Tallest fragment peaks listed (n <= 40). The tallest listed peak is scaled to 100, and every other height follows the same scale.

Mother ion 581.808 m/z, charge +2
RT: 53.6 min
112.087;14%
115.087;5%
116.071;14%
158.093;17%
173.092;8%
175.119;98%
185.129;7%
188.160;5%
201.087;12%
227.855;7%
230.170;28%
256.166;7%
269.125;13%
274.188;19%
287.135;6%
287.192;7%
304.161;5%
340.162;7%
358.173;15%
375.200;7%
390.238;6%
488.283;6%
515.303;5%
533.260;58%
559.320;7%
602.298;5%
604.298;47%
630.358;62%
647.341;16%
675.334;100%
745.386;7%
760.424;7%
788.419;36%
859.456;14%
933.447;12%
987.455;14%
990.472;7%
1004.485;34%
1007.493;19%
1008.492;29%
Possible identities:
* (tmt)-GMDAALAER (99%)
Mods: a TMT 6/10/11-plex tag on the N-terminus
Calculated mass: 1161.6015 Da
Intensity explained: 75%
Backbone bonds with an ion: 8 of 8
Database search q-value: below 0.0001
Source protein: MICOS complex subunit Mic60 (Mitofilin, P91928)
Organism: Drosophila melanogaster
Measured neutral mass: 1161.601 Da
Residues whose order the peaks leave open: none
Identified fragments: y1 (175.12) | y2 (304.16) | y3 (375.20) | y4 (488.28) | y5 (559.32) | y6 (630.36) | y7 (745.39) | b1 (287.19) | b3 (533.26) | b4 (604.30) | b5 (675.33) | b6 (788.42) | b7 (859.46) | y1-NH3 (158.09) | y2-NH3 (287.14) | y3-NH3 (358.17) | a2 (390.24) | a5 (647.34) | a6 (760.42) | int(AE-CO) (173.09) | int(AL) (185.13) | int(AE) (201.09) | int(AAL) (256.17) | immonium R-NH3 (112.09) | cleaved tag (230.17)

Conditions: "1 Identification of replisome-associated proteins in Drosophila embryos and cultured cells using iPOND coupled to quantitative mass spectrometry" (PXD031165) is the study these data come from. Origin (species): Drosophila melanogaster. Sample details: extract: iPOND streptavidin pull-down of EdU-labelled nascent chromatin; multiplexed conditions: EdU pulse and thymidine chase replicates. Proteins were cut into peptides with trypsin. The fragments were produced by HCD.